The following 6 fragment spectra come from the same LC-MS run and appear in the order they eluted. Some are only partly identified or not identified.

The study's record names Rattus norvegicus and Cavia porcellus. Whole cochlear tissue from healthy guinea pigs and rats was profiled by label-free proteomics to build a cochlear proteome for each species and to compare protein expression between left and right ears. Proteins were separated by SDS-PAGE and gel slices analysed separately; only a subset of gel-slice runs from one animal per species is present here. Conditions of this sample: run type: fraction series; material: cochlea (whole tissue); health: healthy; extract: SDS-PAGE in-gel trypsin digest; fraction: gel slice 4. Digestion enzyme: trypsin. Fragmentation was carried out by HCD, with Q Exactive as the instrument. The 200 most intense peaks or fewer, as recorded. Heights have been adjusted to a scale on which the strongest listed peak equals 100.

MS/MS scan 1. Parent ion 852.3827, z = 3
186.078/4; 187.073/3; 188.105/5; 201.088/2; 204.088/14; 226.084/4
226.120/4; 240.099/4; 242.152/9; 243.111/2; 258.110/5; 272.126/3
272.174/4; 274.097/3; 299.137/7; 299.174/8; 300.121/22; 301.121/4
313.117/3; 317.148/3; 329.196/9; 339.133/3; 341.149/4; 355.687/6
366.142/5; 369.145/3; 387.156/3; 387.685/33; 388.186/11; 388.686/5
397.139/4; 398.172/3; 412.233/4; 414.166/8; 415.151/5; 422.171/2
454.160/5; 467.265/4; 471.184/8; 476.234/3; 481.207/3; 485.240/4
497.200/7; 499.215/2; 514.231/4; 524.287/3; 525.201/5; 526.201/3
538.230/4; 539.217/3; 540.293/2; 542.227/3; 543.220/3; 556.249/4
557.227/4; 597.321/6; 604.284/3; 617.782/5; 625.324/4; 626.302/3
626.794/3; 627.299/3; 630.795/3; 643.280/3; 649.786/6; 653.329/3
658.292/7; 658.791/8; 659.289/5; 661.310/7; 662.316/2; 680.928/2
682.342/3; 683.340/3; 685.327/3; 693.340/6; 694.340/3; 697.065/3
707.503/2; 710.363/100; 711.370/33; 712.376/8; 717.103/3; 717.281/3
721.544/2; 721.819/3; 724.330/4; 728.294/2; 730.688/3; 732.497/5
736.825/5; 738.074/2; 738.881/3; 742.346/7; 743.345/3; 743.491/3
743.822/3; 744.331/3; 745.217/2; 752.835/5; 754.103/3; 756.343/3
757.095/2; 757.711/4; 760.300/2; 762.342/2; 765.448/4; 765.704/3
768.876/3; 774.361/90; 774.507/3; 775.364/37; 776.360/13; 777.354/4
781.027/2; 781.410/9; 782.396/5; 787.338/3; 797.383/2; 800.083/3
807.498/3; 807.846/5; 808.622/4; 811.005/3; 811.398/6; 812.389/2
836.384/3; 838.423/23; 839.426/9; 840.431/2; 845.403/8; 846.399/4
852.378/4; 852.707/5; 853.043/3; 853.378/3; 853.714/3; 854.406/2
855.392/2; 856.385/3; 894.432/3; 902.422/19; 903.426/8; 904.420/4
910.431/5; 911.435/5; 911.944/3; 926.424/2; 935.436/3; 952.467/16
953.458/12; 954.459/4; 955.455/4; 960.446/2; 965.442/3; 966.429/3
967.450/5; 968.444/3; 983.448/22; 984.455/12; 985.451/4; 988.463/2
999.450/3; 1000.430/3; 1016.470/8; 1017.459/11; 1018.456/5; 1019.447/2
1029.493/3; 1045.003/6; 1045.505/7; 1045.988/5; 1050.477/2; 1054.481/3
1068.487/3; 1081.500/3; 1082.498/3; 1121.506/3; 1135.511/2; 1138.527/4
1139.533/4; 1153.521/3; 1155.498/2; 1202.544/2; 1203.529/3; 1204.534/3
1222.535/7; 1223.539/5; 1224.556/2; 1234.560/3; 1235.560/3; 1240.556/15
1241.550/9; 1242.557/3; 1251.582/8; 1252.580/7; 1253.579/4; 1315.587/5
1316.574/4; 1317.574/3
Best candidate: GDTGPAGP(+15.99)KGEP(+15.99)GSP(+15.99)GENGAP(+15.99)GQM(+15.99)GPR - outside chance
Peaks accounted for: GPA internal at 226.120 | P(+15.99)GS-H2O internal at 240.099 | NGA internal at 243.111 | P(+15.99)GS internal at 258.110 | y2 at 272.174 | P(+15.99)GQ internal at 299.137 | GP(+15.99)K internal at 299.174 | GEP(+15.99) internal at 300.121 | GEP(+15.99) internal M+1 at 301.121 | b4-H2O at 313.117 | y3 at 329.196 | y7-CH4SO++ at 355.687 | EP(+15.99)GS internal at 387.156 | y7++ at 387.685 | y7++ M+1 at 388.186 | y7++ M+2 at 388.686 | y4-CH4SO at 412.233 | P(+15.99)GEN internal at 414.166 | PAGP(+15.99)K internal at 467.265 | P(+15.99)GENG internal at 471.184 | y4 at 476.234 | b6-H2O at 481.207 | b6 at 499.215 | PAGP(+15.99)KG internal at 524.287 | b7-H2O at 538.230 | y5-CH4SO at 540.293 | P(+15.99)GENGA internal at 542.227 | b7 at 556.249 | P(+15.99)GSP(+15.99)GE internal at 557.227 | y5 at 604.284 | y13-NH3++ at 649.786 | y13++ at 658.292 | y13++ M+1 at 658.791 | y13++ M+2 at 659.289 | y6 at 661.310 | y6 M+1 at 662.316 | y7-CH4SO at 710.363 | y7-CH4SO M+1 at 711.370 | y7-CH4SO M+2 at 712.376 | y15-NH3++ at 721.819 | y7 at 774.361 | y7 M+1 at 775.364 | y7 M+2 at 776.360 | b9 at 797.383 | b10-H2O at 836.384 | y9-CH4SO at 838.423 | y9-CH4SO M+1 at 839.426 | y9-CH4SO M+2 at 840.431 | y8 at 845.403 | y8 M+1 at 846.399 | prec+++ at 852.378 | prec+++ M+1 at 852.707 | prec+++ M+2 at 853.043 | prec+++ M+3 at 853.378 | b10 at 854.406 | y9 at 902.422 | y9 M+1 at 903.426 | y10-CH4SO at 952.467 | a11 at 955.455 | b11-H2O at 965.442 | b11-NH3 at 966.429 | b11 at 983.448 | b11 M+1 at 984.455 | b11 M+2 at 985.451 | y10-NH3 at 999.450 | y10 at 1016.470 | b13-H2O at 1135.511 | y12-CH4SO at 1138.527 | y12-CH4SO M+1 at 1139.533 | b13 at 1153.521 | y12 at 1202.544 | b14-H2O at 1222.535 | b14-H2O M+1 at 1223.539 | b14 at 1240.556 | b14 M+1 at 1241.550 | b14 M+2 at 1242.557 | y13-CH4SO at 1251.582 | y13-CH4SO M+1 at 1252.580 | y13-CH4SO M+2 at 1253.579 | y13 at 1315.587

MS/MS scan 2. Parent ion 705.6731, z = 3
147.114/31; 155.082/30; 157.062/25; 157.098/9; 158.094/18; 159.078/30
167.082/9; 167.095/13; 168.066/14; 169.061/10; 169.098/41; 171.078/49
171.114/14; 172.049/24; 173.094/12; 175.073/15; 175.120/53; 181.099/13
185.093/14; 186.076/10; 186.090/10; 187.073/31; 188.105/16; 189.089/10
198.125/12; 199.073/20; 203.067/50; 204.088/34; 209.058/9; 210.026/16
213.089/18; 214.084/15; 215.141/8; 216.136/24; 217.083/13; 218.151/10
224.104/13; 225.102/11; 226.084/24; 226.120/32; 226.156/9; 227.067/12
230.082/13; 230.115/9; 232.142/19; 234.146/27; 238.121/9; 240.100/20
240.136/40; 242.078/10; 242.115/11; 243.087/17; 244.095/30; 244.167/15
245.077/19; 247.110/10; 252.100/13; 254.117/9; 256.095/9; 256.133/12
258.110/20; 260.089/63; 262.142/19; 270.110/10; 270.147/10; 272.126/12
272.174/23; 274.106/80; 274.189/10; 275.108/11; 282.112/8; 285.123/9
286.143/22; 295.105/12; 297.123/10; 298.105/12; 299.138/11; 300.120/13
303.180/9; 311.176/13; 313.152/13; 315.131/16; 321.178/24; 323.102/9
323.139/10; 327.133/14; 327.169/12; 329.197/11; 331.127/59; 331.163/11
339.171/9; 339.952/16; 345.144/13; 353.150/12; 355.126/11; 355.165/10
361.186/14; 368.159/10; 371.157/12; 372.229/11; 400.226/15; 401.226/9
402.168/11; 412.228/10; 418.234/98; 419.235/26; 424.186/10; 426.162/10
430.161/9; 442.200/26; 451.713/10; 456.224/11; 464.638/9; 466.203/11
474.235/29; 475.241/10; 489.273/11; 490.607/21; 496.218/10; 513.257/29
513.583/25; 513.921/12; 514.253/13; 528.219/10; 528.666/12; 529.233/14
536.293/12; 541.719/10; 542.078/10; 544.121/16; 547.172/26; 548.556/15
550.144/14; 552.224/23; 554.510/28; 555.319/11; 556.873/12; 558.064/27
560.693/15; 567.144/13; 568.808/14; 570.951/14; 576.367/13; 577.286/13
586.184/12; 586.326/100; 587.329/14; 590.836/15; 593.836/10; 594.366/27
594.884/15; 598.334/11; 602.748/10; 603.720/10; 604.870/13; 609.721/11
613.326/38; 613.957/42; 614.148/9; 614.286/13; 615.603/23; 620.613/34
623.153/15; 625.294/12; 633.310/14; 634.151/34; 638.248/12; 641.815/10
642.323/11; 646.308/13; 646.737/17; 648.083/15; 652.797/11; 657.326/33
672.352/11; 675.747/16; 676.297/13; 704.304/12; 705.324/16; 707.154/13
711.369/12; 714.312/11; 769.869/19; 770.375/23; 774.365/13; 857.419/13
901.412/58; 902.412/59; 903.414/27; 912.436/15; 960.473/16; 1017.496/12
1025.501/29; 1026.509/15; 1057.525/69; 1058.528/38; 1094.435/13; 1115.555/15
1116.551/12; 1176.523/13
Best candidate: unknown

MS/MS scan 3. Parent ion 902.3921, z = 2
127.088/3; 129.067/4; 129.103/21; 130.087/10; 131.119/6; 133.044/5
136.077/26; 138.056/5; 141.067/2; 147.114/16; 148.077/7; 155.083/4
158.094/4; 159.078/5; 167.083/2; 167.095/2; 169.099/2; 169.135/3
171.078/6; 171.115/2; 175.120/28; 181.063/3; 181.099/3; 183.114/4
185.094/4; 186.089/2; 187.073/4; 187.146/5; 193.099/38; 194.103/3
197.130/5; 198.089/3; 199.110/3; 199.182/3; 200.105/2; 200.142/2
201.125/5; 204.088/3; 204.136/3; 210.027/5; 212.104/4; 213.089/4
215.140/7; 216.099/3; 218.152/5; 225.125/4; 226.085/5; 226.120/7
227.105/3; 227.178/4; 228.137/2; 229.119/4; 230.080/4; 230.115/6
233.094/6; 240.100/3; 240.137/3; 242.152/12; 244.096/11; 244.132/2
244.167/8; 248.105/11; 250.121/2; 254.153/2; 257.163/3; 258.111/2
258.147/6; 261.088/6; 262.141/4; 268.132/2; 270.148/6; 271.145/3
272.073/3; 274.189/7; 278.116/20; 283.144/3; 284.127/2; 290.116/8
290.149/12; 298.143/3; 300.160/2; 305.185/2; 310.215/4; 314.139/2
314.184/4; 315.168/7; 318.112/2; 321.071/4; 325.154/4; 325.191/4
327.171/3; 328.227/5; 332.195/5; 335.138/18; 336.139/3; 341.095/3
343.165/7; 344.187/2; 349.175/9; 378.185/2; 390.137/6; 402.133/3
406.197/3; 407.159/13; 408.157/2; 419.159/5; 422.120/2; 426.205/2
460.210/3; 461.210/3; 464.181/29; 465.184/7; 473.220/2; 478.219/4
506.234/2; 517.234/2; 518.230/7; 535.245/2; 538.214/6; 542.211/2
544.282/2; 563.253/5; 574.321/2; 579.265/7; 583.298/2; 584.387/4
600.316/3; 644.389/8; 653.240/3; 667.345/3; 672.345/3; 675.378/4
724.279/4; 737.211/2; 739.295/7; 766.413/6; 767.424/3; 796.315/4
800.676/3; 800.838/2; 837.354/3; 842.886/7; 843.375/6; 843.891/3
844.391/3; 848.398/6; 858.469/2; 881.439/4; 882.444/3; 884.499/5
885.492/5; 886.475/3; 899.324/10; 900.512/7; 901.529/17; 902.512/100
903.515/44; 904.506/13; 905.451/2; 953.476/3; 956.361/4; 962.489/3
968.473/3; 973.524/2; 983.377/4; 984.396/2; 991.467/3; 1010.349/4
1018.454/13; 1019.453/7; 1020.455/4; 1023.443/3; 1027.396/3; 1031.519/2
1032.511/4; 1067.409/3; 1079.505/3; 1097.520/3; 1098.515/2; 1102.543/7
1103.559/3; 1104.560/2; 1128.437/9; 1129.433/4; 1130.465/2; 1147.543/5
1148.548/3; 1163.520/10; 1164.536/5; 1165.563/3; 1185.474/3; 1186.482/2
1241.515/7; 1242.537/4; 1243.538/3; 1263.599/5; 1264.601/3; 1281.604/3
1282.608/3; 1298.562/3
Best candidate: (+57.02)-YNEVLTQC(+57.02)C(+57.02)TESDK - uncertain; else YNE(+57.02)VLTQC(+57.02)C(+57.02)TESDK - outside chance
Peaks accounted for for the first candidate: y1-H2O at 129.103 | y1-NH3 at 130.087 | imm. C(cam) at 133.044 | imm. Y at 136.077 | y1 at 147.114 | a1 at 193.099 | a1 M+1 at 194.103 | y2-H2O at 244.132 | y2 at 262.141 | b2-NH3 at 318.112 | NEV-H2O internal at 325.154 | b2 at 335.138 | b2 M+1 at 336.139 | NEV internal at 343.165 | y3 at 349.175 | C(+57.02)C(+57.02)T internal at 422.120 | y4-H2O at 460.210 | b3 at 464.181 | b3 M+1 at 465.184 | y4 at 478.219 | b4 at 563.253 | y5 at 579.265 | y6 at 739.295 | y7 at 899.324 | b7 at 905.451 | y8 at 1027.396 | y9 at 1128.437 | y9 M+1 at 1129.433 | y10 at 1241.515

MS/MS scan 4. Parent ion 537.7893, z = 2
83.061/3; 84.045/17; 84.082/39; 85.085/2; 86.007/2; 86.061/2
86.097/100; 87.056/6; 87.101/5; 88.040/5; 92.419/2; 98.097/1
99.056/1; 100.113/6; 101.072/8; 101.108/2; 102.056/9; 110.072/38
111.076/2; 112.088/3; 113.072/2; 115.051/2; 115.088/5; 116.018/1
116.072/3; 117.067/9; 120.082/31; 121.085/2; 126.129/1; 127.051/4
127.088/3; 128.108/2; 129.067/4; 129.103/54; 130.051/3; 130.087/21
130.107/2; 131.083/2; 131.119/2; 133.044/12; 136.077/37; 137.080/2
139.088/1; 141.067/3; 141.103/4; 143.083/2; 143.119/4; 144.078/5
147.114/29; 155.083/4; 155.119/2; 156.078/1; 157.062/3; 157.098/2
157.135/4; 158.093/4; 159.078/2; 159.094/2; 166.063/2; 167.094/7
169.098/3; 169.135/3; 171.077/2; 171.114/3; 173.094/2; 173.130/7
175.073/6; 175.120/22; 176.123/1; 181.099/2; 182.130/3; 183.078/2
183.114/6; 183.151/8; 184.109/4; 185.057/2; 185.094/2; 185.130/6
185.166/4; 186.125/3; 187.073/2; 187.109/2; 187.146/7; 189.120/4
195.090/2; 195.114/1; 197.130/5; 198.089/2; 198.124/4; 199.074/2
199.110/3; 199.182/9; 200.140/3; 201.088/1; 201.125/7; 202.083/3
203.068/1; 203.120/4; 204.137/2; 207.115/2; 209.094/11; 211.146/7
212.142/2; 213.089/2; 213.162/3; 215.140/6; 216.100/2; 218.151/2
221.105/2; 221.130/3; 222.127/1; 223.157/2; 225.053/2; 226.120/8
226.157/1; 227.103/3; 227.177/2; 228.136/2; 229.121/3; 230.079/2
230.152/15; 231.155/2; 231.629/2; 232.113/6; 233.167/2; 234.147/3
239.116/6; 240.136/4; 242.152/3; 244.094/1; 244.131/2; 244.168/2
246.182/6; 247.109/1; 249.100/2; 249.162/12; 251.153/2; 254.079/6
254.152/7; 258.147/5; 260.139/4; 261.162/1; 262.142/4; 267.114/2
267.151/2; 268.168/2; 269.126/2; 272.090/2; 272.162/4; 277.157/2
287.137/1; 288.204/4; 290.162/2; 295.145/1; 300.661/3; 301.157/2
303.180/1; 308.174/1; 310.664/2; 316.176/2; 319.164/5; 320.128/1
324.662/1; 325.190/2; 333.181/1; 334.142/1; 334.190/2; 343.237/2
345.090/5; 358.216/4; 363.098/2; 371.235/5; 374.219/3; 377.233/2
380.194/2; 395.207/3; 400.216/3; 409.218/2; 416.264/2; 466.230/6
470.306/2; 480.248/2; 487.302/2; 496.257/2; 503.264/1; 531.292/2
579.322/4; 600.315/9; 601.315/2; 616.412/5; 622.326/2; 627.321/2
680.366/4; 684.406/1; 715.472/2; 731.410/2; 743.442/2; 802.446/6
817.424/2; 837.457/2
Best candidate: (+57.02)-SIHTLFGDK - uncertain; else SIH(+57.02)TLFGDK - outside chance
Peaks accounted for for the first candidate: imm. K-NH3 at 84.082 | imm. K-NH3 M+1 at 85.085 | imm. L/I at 86.097 | imm. L/I M+1 at 87.101 | imm. D at 88.040 | imm. K at 101.108 | imm. H at 110.072 | imm. H M+1 at 111.076 | a1 at 117.067 | imm. F at 120.082 | imm. F M+1 at 121.085 | y1-H2O at 129.103 | y1-NH3 at 130.087 | y1-H2O M+1 at 130.107 | y1 at 147.114 | a2 at 230.152 | a2 M+1 at 231.155 | b2-H2O at 240.136 | y2-H2O at 244.131 | b2 at 258.147 | y2 at 262.142 | y5++ at 290.162 | y3-H2O at 301.157 | y3 at 319.164 | FGD internal at 320.128 | b3 at 395.207 | y7-H2O++ at 400.216 | y7++ at 409.218 | y4 at 466.230 | b4 at 496.257 | y5 at 579.322 | y6 at 680.366 | y7 at 817.424

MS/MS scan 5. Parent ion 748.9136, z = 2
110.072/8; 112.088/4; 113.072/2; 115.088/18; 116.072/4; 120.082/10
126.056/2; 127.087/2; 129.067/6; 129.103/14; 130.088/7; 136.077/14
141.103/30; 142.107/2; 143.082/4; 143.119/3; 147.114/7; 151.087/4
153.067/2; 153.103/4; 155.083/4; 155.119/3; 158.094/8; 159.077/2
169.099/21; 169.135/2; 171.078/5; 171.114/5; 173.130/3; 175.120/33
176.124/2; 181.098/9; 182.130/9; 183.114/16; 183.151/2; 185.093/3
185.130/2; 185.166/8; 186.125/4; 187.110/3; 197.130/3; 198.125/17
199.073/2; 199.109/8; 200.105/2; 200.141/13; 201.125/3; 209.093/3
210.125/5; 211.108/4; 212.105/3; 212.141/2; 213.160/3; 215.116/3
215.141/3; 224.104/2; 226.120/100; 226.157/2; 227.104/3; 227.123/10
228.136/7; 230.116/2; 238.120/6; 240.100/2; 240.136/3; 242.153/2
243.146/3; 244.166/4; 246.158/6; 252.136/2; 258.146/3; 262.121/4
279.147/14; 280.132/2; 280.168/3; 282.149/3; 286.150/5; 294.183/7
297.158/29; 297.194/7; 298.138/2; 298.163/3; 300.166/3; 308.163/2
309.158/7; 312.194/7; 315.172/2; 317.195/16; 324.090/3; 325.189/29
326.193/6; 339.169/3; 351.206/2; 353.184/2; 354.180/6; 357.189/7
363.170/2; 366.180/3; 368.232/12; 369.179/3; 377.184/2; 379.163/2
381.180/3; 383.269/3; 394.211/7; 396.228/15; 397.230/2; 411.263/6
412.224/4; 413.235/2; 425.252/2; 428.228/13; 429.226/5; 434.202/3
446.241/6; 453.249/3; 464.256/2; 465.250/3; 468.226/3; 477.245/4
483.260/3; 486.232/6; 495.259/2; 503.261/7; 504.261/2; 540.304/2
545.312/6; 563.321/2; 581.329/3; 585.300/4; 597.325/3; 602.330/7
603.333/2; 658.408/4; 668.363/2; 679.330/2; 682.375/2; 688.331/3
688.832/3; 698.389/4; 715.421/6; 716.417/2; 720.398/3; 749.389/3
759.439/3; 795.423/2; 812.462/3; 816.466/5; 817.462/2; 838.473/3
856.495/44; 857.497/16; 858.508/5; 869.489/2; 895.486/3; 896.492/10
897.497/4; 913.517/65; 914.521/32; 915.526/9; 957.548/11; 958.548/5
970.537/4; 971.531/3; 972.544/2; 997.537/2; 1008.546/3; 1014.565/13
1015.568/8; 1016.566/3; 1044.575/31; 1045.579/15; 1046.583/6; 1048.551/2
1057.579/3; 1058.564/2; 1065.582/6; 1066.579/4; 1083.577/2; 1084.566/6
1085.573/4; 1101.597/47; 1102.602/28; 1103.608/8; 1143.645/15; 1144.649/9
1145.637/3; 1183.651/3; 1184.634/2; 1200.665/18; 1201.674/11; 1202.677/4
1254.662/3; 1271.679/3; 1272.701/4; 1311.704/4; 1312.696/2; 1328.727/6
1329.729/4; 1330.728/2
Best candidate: APQVSTPTLVE(+57.02)AAR - favoured
Peaks accounted for: imm. R-NH3 at 112.088 | a2 at 141.103 | a2 M+1 at 142.107 | b2-H2O at 151.087 | y1-NH3 at 158.094 | b2 at 169.099 | y1 at 175.120 | y1 M+1 at 176.124 | y2 at 246.158 | b3-H2O at 279.147 | b3-NH3 at 280.132 | PTL-H2O internal at 294.183 | b3 at 297.158 | b3 M+1 at 298.163 | y3-NH3 at 300.166 | PTL internal at 312.194 | y3 at 317.195 | PQV internal at 325.189 | PQV internal M+1 at 326.193 | a4 at 368.232 | b4 at 396.228 | b4 M+1 at 397.230 | PTLV internal at 411.263 | PQVS internal at 412.224 | b5-H2O at 465.250 | b5 at 483.260 | y4-NH3 at 486.232 | y4 at 503.261 | y4 M+1 at 504.261 | y5-NH3 at 585.300 | PTLVE(+57.02) internal at 597.325 | y5 at 602.330 | y5 M+1 at 603.333 | PTLVE(+57.02)A internal at 668.363 | y6-NH3 at 698.389 | y6 at 715.421 | y7 at 816.466 | y8-NH3 at 896.492 | y8-NH3 M+1 at 897.497 | y8 at 913.517 | y8 M+1 at 914.521 | y8 M+2 at 915.526 | y9-NH3 at 997.537 | y9 at 1014.565 | y9 M+1 at 1015.568 | y9 M+2 at 1016.566 | y10-NH3 at 1084.566 | y10-NH3 M+1 at 1085.573 | y10 at 1101.597 | y10 M+1 at 1102.602 | y10 M+2 at 1103.608 | y11-NH3 at 1183.651 | y11 at 1200.665 | y11 M+1 at 1201.674 | y11 M+2 at 1202.677 | y12-NH3 at 1311.704 | y12 at 1328.727 | y12 M+1 at 1329.729 | y12 M+2 at 1330.728

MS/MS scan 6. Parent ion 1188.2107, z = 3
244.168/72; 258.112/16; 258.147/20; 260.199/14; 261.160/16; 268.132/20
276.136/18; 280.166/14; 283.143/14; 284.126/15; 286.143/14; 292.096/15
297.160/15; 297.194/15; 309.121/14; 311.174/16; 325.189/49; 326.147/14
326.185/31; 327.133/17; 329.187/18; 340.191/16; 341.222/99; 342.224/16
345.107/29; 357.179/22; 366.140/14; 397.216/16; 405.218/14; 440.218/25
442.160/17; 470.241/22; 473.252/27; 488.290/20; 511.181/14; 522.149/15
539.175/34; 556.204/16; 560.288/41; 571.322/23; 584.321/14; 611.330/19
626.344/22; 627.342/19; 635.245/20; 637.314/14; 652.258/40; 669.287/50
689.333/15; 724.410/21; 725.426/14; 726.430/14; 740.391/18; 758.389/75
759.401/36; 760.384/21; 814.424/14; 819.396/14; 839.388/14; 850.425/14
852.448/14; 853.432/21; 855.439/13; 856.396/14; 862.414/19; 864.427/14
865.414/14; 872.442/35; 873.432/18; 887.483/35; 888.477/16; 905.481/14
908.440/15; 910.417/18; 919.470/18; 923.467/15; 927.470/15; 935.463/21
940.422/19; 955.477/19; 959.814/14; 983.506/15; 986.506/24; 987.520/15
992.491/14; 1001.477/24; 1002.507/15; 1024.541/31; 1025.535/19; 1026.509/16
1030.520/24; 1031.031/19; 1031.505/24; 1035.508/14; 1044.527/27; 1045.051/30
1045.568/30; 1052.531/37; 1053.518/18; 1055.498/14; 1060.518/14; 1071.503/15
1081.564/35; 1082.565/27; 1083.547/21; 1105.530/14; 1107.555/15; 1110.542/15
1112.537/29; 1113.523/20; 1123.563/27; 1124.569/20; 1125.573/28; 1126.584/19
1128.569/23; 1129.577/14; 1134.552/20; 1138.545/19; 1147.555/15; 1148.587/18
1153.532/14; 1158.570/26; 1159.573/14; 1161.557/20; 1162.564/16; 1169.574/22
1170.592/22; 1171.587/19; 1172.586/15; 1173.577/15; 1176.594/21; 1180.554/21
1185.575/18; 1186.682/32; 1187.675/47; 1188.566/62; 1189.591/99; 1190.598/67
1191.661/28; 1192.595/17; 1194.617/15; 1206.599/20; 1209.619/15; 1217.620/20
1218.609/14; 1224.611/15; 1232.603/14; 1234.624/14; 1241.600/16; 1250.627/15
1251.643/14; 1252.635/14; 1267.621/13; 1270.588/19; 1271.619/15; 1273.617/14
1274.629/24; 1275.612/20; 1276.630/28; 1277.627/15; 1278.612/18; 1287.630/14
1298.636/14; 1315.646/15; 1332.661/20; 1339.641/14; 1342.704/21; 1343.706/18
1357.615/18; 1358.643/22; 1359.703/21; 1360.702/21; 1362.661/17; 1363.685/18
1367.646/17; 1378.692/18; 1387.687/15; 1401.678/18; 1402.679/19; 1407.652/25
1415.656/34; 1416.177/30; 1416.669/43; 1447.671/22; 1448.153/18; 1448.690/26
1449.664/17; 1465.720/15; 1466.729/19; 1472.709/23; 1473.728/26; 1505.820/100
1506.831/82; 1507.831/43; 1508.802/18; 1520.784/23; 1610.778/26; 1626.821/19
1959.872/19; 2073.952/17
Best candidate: DDNPNLPPFQRPEAEAM(+15.99)C(+57.02)TSFQENPTSFLGH - uncertain; else DDNPNLPPFQRP(+15.99)EAEAMC(+57.02)TSFQENPTSFLGH - outside chance; else DDNPNLP(+15.99)PFQRPEAEAMC(+57.02)TSFQENPTSFLGH - outside chance; else DDNPNLPP(+15.99)FQRPEAEAMC(+57.02)TSFQENPTSFLGH - outside chance
Peaks accounted for for the first candidate: y3 at 326.185 | b3 at 345.107 | b4 at 442.160 | y4 at 473.252 | b5-NH3 at 539.175 | b5 at 556.204 | y5 at 560.288 | b6-NH3 at 652.258 | b6 at 669.287 | y7 at 758.389 | y8 at 872.442 | y9 at 1001.477 | b11-H2O at 1276.630 | b11-H2O M+1 at 1277.627 | y25-CH4SO++ at 1415.656 | y25++ at 1447.671